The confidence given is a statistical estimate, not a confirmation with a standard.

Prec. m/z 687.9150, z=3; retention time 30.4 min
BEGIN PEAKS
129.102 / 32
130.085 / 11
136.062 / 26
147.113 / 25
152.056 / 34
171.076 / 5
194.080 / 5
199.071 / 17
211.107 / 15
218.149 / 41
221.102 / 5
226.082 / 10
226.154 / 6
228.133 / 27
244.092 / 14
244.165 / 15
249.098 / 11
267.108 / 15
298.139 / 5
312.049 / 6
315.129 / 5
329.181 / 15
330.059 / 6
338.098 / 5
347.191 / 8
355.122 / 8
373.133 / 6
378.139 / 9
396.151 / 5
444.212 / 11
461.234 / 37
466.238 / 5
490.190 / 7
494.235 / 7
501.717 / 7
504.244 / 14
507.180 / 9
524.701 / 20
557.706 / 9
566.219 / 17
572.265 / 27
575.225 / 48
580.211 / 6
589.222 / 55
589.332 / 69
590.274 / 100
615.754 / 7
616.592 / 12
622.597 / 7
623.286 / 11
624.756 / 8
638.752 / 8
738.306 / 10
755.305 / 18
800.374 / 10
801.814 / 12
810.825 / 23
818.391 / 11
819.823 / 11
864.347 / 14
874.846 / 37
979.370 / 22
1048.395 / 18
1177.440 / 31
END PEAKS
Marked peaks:
590.274 y5
218.149 y2
461.234 y4
129.102 y1-H2O
572.265 y5-H2O
228.133 b2
147.113 y1
979.370 b9-H3PO4
329.181 a3
211.107 b2-NH3
864.347 b8-H3PO4
130.085 y1-NH3
623.286 b5
444.212 y4-NH3
818.391 y7
738.306 b6
800.374 y7-H2O
378.139 int(EHE-H2O)
347.191 y3
355.122 int(ENE-H2O)
490.190 b9-H3PO4 2+
501.717 y9-H3PO4 2+
494.235 b4
373.133 int(ENE)
396.151 int(EHE)
315.129 int(NEA)
466.238 a4
Sequence: VQEHEDS[+79.9663]GDS[+79.9663]EVENEAK
Confidence in the match: 0.99
PTMs: phosphorylation on S7 and phosphorylation on S10
Formula: C75H118N22O42P2
Monoisotopic mass: 2060.7249 Da
Precursor mass error: -0.8 ppm
Explained intensity: 44%
Bond coverage: 10 of 16
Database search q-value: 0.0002
Protein match: U3 small nucleolar RNA-associated protein 18 homolog (UTP18, Q9Y5J1)
Protein's organism: Homo sapiens
Measured neutral mass: 2060.723 Da

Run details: The sample is from Homo sapiens. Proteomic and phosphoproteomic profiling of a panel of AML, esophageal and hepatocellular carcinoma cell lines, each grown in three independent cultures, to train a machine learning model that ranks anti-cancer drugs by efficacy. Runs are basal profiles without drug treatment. Sample conditions: material: cancer cell line. Digestion enzyme: trypsin. MS used: Q Exactive Plus.